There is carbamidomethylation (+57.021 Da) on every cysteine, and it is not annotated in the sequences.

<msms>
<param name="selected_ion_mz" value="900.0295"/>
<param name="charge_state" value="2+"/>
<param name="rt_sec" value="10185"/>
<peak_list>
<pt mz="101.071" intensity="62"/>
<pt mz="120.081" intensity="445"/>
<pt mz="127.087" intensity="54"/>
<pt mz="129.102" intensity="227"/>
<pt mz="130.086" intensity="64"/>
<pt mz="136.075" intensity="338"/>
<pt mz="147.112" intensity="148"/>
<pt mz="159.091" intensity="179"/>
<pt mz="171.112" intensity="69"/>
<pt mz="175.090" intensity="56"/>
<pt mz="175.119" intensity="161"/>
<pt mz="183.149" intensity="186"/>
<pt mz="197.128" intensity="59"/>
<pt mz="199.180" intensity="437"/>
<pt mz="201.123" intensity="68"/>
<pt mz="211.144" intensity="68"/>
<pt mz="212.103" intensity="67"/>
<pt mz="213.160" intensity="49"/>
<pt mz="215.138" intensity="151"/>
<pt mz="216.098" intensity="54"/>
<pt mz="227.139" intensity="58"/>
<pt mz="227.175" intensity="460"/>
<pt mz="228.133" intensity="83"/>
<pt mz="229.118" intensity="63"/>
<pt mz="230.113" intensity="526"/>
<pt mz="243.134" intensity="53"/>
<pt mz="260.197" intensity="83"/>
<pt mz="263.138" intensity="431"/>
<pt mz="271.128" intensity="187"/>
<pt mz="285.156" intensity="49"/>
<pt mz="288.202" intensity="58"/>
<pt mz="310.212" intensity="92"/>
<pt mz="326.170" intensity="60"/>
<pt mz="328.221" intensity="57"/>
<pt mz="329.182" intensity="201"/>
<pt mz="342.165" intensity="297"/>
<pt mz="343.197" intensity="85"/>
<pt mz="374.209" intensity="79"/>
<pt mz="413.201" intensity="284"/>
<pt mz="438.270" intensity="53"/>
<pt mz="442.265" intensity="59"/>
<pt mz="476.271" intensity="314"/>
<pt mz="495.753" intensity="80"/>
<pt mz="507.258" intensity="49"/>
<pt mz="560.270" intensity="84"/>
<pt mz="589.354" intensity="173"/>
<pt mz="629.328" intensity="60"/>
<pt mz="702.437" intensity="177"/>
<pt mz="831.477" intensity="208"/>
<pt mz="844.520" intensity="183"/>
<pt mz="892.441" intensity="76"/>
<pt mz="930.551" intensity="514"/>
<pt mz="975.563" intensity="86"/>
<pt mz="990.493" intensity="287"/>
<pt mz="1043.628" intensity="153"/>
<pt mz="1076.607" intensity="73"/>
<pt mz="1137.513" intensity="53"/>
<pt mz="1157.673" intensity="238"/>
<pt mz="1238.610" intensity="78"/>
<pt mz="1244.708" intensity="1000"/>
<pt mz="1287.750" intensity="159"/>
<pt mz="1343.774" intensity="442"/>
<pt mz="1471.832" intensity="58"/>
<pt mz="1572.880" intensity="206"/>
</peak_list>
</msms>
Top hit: ILTQVSNIVELLSELK, firm, 99%
PTMs: none | Molecular formula: C81H143N19O26 | Precursor mass error: -0.4 ppm | Share of listed intensity explained: 60% | Bonds covered: 13 of 15 | Precursor neutral mass: 1798.044 Da | Order taken from the database: S13-E14
Interpreted peaks: y1 = 147.112; y2 = 260.197; y4 = 476.271; y5 = 589.354; y6 = 702.437; y7 = 831.477; y8 = 930.551; y9 = 1043.628; y10 = 1157.673; y11 = 1244.708; y12 = 1343.774; y13 = 1471.832; y14 = 1572.880; b2 = 227.175; b3 = 328.221; y1-H2O = 129.102; y1-NH3 = 130.086; b3-H2O = 310.212; b4-H2O = 438.270; a2 = 199.180; int(LT-H2O) = 197.128; int(LS) = 201.123; int(TQ-H2O) = 212.103; int(IV) = 213.160; int(LT) = 215.138; int(QV) = 228.133; int(VE) = 229.118; int(TQ) = 230.113; int(EL) = 243.134; int(TQV) = 329.182; int(LTQ) = 343.197; int(LTQV) = 442.265; imm. Q = 101.071

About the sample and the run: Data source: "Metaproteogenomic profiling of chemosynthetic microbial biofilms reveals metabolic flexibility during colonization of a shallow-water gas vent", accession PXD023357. Sample details: organism: microbial mat metagenome (Epsilon- and Gammaproteobacteria); material: filamentous microbial biofilm; setting: shallow-water marine gas vent, about 3 m depth; extract: total protein, Laemmli buffer and urea, in-gel trypsin digest; method: label-free nanoLC-MS/MS, C18, Q Exactive HF, data-dependent acquisition. The proteins underwent trypsin digestion.